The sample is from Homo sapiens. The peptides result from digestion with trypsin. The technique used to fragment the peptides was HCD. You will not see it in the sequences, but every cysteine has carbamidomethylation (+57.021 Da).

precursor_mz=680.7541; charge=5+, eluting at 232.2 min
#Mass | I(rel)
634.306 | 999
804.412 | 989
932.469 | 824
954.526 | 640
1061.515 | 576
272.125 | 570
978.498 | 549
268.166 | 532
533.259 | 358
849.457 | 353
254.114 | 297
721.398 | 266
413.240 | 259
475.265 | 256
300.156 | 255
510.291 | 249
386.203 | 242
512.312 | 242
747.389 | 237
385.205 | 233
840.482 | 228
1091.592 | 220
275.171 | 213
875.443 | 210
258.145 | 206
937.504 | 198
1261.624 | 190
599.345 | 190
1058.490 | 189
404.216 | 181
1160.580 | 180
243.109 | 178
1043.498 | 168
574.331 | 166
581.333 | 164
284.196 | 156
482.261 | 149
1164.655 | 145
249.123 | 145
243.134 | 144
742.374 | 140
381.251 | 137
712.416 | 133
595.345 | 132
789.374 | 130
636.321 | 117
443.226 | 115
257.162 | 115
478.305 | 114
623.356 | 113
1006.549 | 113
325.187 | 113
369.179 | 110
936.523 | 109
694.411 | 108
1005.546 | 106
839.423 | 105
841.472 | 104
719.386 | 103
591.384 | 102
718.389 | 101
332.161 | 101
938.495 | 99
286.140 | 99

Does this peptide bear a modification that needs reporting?
No.

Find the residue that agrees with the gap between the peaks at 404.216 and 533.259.
Gap of 129.043 observed, consistent with residue mass 129.043 for glutamate (E).

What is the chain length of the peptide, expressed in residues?
Residue count: 32.

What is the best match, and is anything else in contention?
LVAEVSLQNPLPVALEGCTFTVEGAGLTEEQK (almost certain, 99%)

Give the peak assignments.
243.109: internal QN | 243.134: internal LE | 249.123: internal TF | 257.162: y2-H2O | 258.145: y2-NH3 | 268.166: internal PVA | 275.171: y2 | 284.196: b3 | 286.140: internal VEG | 300.156: internal VAE | 325.187: internal NPL | 381.251: internal LPVA | 386.203: y3-H2O | 404.216: y3 | 413.240: b4 | 443.226: internal SLQN | 478.305: internal PLPVA | 510.291: internal PVALE | 512.312: b5 | 533.259: y4 | 581.333: b6-H2O | 591.384: internal PLPVAL | 599.345: b6 | 634.306: y5 | 694.411: b7-H2O | 712.416: b7 | 747.389: y6 | 804.412: y7 | 840.482: b8 | 875.443: y8 | 932.469: y9 | 936.523: b9-H2O | 937.504: b9-NH3 | 954.526: b9 | 1043.498: y10-H2O | 1061.515: y10 | 1160.580: y11 | 1164.655: b11 | 1261.624: y12

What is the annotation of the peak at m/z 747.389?
The signal at m/z 747.389 corresponds to y6, namely the last 6 residues (LTEEQK), charge 1+.

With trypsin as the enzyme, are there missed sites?
No site was missed.

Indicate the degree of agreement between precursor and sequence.
Expected m/z 680.7529; deviation +1.8 ppm.